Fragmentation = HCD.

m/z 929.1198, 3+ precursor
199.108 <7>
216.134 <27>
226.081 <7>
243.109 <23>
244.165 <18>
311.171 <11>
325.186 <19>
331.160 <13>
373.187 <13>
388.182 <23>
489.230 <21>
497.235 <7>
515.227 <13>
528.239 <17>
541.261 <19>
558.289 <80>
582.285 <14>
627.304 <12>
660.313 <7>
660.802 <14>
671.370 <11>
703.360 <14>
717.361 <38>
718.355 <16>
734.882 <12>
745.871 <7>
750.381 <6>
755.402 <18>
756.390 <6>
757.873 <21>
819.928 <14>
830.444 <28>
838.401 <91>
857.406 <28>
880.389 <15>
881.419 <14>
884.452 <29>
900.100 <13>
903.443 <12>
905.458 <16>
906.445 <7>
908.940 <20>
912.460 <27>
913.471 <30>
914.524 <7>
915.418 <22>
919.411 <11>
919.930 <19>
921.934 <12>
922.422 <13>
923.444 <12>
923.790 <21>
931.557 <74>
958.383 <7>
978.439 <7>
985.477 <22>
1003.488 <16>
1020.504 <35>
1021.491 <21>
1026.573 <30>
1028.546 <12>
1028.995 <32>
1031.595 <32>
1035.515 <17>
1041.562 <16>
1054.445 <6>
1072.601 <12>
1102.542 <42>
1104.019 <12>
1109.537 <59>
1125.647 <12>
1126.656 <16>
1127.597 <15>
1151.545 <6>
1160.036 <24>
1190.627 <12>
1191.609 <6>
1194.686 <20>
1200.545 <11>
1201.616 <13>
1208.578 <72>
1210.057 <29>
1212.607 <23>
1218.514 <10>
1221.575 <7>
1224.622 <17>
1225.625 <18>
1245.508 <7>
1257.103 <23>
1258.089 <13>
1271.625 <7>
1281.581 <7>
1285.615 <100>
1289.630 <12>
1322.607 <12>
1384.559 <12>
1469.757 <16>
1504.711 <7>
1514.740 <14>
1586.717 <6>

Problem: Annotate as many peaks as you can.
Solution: {"199.11": "b2-NH3", "216.13": "b2", "582.29": "b6", "717.36": "y9", "755.40": "y16^2", "819.93": "y17^2", "830.44": "y10", "838.40": "y25^3", "857.41": "y26^3", "880.39": "b16^2", "884.45": "y18^2", "900.10": "y27^3", "919.93": "b17-H2O^2", "923.44": "prec-NH3^3", "978.44": "b18^2", "985.48": "y20^2", "1020.50": "y21-NH3^2", "1026.57": "y12", "1029.00": "y21^2", "1102.54": "y22^2", "1127.60": "y13", "1151.55": "y23-NH3^2", "1160.04": "y23^2", "1208.58": "y24^2", "1257.10": "y25^2", "1285.62": "y26^2"}

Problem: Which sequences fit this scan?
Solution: {"SKGPPDFSSDEEREPTPVLGSGAAAAGR": "firm"}